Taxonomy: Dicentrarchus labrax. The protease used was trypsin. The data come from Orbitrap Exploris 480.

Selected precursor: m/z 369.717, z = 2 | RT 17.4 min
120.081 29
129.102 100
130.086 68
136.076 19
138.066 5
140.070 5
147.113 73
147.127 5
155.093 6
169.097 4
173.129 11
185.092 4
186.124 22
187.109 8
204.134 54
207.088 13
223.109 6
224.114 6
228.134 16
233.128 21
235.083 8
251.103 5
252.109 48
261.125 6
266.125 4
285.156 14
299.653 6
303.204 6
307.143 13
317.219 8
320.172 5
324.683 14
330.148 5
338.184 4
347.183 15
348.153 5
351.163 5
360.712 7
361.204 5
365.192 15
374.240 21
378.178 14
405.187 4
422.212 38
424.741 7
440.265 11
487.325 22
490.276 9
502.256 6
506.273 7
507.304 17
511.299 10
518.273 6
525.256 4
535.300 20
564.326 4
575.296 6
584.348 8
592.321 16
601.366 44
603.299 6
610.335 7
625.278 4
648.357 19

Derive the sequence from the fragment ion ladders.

The precursor has m/z 369.717 and charge 2+, which gives a neutral mass of 737.419 Da.

Here is the y series, read from the C-terminus and starting from water plus a proton (19.018):
y1 147.113: +128.095 = K
y2 204.134: +57.021 = G
y3 317.219: +113.085 = L/I
y4 374.240: +57.021 = G
y5 487.325: +113.085 = L/I
y6 601.366: +114.041 = N
Going from the last y ion to the whole peptide (MH+): 137.06 = H

Here is the b series, read from the N-terminus and starting from a proton (1.007):
b2 252.109: +251.102 = a gap that fits H + N (order open)
b3 365.192: +113.083 = L/I
b4 422.212: +57.020 = G
b5 535.300: +113.088 = L/I
b6 592.321: +57.021 = G
From the last b ion up to MH+ less water: 128.10 = K

The peptide that matches is HNLGLGK, with a calculated mass of 737.418 Da. Caveat: nothing in these steps tells L from I.

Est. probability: 0.99
Peak assignments: 147.113 is y1, 204.134 is y2, 317.219 is y3, 374.240 is y4, 487.325 is y5, 601.366 is y6, 252.109 is b2, 365.192 is b3, 422.212 is b4, 535.300 is b5, 592.321 is b6, 129.102 is y1-H2O, 130.086 is y1-NH3, 186.124 is y2-H2O, 187.109 is y2-NH3, 235.083 is b2-NH3, 347.183 is b3-H2O, 405.187 is b4-NH3, 518.273 is b5-NH3, 575.296 is b6-NH3, 224.114 is a2, 507.304 is a5, 564.326 is a6, 360.712 is precursor-H2O^2, 361.204 is precursor-NH3^2, 228.134 is int. NL, 285.156 is int. NLG